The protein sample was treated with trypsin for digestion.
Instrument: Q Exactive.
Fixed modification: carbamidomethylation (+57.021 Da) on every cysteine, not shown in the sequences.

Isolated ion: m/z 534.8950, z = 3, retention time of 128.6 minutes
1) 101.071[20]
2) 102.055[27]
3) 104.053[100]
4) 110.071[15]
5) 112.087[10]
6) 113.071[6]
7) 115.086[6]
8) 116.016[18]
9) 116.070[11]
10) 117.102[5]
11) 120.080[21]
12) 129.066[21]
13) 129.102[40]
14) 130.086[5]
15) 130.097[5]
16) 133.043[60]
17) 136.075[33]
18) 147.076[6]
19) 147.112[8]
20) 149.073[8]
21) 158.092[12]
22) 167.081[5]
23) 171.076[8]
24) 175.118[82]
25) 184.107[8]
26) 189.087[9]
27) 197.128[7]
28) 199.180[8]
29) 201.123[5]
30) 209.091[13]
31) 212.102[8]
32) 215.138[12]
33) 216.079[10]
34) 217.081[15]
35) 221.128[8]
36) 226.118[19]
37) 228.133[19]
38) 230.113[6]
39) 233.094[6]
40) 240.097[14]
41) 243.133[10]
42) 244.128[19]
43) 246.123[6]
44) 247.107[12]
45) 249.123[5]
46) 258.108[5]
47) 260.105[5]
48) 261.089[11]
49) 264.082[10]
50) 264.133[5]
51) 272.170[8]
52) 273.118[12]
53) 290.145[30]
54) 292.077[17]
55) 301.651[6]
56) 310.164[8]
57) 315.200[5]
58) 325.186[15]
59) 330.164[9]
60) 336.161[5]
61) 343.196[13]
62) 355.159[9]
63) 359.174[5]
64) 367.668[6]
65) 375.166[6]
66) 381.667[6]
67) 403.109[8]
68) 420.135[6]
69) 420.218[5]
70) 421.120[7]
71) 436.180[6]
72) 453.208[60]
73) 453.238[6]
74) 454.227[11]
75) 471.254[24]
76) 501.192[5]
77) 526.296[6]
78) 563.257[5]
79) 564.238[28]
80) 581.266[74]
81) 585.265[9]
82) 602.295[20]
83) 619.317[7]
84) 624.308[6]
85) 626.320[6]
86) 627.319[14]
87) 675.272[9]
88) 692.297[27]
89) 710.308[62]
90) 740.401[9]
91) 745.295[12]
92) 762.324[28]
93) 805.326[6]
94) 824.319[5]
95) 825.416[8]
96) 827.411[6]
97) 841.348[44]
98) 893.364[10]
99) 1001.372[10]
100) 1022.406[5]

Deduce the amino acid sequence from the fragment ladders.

The neutral mass calculated from the precursor m/z 534.8950 and charge 3+ is 1601.663 Da.

y ladder from the C-terminus, baseline water + proton = 19.018:
y1 175.118: +156.100 = R
y2 290.145: +115.027 = D
y3 453.208: +163.063 = Y
y4 581.266: +128.058 = Q
y5 710.308: +129.042 = E
y6 841.348: +131.040 = M
y7 1001.372: +160.024 = C(+57.02)
Spacing between the final y ion and MH+: 601.30 = an open gap

b series, N-terminal end first, starting from the mass of a proton (1.007):
b2 244.128: +243.121 = a gap that may be D + K, or G + W, or R + S (this step gives no order)
b3 343.196: +99.068 = V
b4 471.254: +128.058 = Q
b5 602.295: +131.041 = M
b6 762.324: +160.029 = C(+57.02)
b7 893.364: +131.040 = M
b8 1022.406: +129.042 = E

Putting the steps together: {243.121}VQMCMEQYDR. This is not a full sequence.

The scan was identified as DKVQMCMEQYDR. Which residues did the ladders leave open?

243.121 = DK (calculated 243.122)
Its calculated mass is 1601.664 Da, and the precursor gives 1601.663.

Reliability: 98%
Fragment ions:
104.053,Imm-M
175.118,y1
581.266,y4
710.308,y5
453.208,y3
133.043,Imm-C(cam)
841.348,y6
136.075,Imm-Y
290.145,y2
762.324,b6
564.238,y4-NH3
102.055,Imm-E
692.297,y5-H2O
471.254,b4
602.295,b5
101.071,Imm-Q
226.118,b2-H2O
244.128,b2
228.133,internal VQ
292.077,internal MC
325.186,b3-H2O
240.097,internal EQ-H2O
343.196,b3
158.092,y1-NH3
273.118,y2-NH3
745.295,b6-NH3
261.089,internal ME
454.227,b4-NH3
1001.372,y7
264.082,internal MC-CO
893.364,b7
112.087,Imm-R-NH3
585.265,b5-NH3
403.109,internal CME-H2O
421.120,internal CME
381.667,b6(2+)
233.094,internal ME-CO
420.135,internal QMC
230.113,internal EQ-CO
301.651,b5(2+)
436.180,y3-NH3
563.257,y4-H2O
359.174,internal VQM
824.319,y6-NH3
258.108,internal EQ
260.105,internal QM
315.200,a3
1022.406,b8
501.192,y7(2+)